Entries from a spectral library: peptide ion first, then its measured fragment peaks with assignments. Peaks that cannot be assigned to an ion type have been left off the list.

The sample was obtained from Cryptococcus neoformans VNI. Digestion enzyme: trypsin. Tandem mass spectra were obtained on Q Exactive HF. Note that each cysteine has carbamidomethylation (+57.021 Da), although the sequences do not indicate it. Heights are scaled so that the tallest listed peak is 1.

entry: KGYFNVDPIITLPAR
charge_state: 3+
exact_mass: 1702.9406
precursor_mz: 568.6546
MZ: [70.066, 72.081, 74.061, 84.081, 86.097, 88.040, 120.081, 175.119, 183.149, 185.092, 187.144, 197.128, 211.144, 213.088, 215.103, 215.139, 324.228, 326.184, 335.715, 343.209, 412.702, 440.784, 456.293, 461.227, 496.255, 557.341, 593.271, 610.298, 652.417, 670.425, 709.368, 783.511, 824.393, 880.565, 921.452]
ab: [0.39, 0.13, 0.02, 0.02, 1.00, 0.03, 0.05, 0.06, 0.12, 0.03, 0.06, 0.03, 0.05, 0.01, 0.02, 0.07, 0.02, 0.03, 0.02, 0.36, 0.02, 0.03, 0.16, 0.07, 0.01, 0.50, 0.02, 0.03, 0.02, 0.31, 0.04, 0.01, 0.09, 0.01, 0.01]
annotation: ["immonium P", "immonium V", "immonium T", "immonium K-NH3", "immonium L/I", "immonium D", "immonium F", "y1", "int(PI-CO)", "int(DP-CO)", "int(IT-CO)", "int(IT-H2O)", "int(PI)", "int(DP)", "int(VD)", "int(IT)", "int(PII)", "y3-NH3", "y6^2+", "y3", "b7^2+", "y8^2+", "y4", "b8^2+", "b4", "y5", "b5-NH3", "b5", "y6-H2O", "y6", "b6", "y7", "b7", "y8", "b8"]
Probability correct: 0.99

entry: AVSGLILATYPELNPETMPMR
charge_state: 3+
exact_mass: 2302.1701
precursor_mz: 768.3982
MZ: [70.066, 72.081, 74.061, 86.097, 87.056, 136.076, 143.118, 171.113, 175.119, 185.129, 199.107, 227.102, 227.175, 228.134, 258.144, 268.165, 286.177, 297.156, 298.213, 315.165, 328.150, 340.186, 371.229, 400.255, 403.211, 410.239, 428.249, 431.200, 454.229, 488.220, 513.340, 534.253, 541.334, 617.290, 635.300, 654.416, 657.813, 725.455, 826.499, 861.393]
ab: [0.40, 0.22, 0.05, 1.00, 0.11, 0.39, 0.38, 0.34, 0.07, 0.05, 0.10, 0.35, 0.05, 0.08, 0.15, 0.06, 0.04, 0.06, 0.04, 0.04, 0.06, 0.15, 0.09, 0.11, 0.36, 0.04, 0.26, 0.41, 0.31, 0.04, 0.07, 0.11, 0.26, 0.04, 0.18, 0.11, 0.16, 0.04, 0.03, 0.19]
annotation: ["immonium P", "immonium V", "immonium T", "immonium L/I", "immonium N", "immonium Y", "a2", "b2", "y1", "int(LA)", "int(PE-CO)", "int(PE)", "int(LI)", "int(LN)", "b3", "int(LAT-H2O)", "int(LAT)", "b4-H2O", "int(ILA)", "b4", "int(PET)", "int(PEL)", "int(SGLI)", "a5", "y3", "b5-H2O", "b5", "y7^2+", "int(PELN)", "y8^2+", "a6", "y4", "b6", "y5-H2O", "y5", "b7", "y11^2+", "b8", "b9", "y7"]
Probability correct: 0.99